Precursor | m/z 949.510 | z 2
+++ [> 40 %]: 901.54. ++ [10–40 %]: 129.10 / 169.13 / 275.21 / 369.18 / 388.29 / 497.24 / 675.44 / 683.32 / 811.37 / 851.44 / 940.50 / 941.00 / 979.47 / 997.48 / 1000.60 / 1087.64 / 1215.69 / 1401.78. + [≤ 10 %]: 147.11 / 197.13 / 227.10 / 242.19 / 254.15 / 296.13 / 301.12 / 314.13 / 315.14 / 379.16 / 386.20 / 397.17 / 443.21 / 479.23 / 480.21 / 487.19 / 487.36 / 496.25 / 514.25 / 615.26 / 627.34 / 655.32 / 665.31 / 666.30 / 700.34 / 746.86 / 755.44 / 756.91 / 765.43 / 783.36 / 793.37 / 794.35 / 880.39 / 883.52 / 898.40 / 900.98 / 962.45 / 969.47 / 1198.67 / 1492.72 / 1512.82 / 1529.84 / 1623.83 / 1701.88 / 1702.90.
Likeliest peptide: PVGDQWQSVPESTVLKK [0.99]
Chemical formula: C85H136N22O27
Taxon: Homo sapiens
Neutral mass: 1897.005 Da
Peak annotations:
147.11,y1
275.21,y2
388.29,y3
487.36,y4
675.44,y6
901.54,y8
1000.60,y9
1087.64,y10
1215.69,y11
1401.78,y12
1529.84,y13
765.43,y13(2+)
1701.88,y15
851.44,y15(2+)
900.98,y16(2+)
197.13,b2
254.15,b3
369.18,b4
497.24,b5
683.32,b6
811.37,b7
898.40,b8
997.48,b9
129.10,y1-H2O
883.52,y8-H2O
1198.67,y11-NH3
1512.82,y13-NH3
756.91,y13-NH3(2+)
479.23,b5-H2O
480.21,b5-NH3
665.31,b6-H2O
666.30,b6-NH3
793.37,b7-H2O
794.35,b7-NH3
880.39,b8-H2O
979.47,b9-H2O
1492.72,b14-H2O
169.13,a2
655.32,a6
940.50,prec-H2O(2+)
941.00,prec-NH3(2+)
227.10,internal-PE
242.19,internal-LK
296.13,internal-PES-H2O
301.12,internal-GDQ
314.13,internal-PES
315.14,internal-QW
443.21,internal-QWQ
487.19,internal-GDQW
514.25,internal-PESTV
627.34,internal-PESTVL

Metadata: The biological source of the sample is Homo sapiens. For digestion, trypsin was used. Tandem mass spectra were obtained by HCD.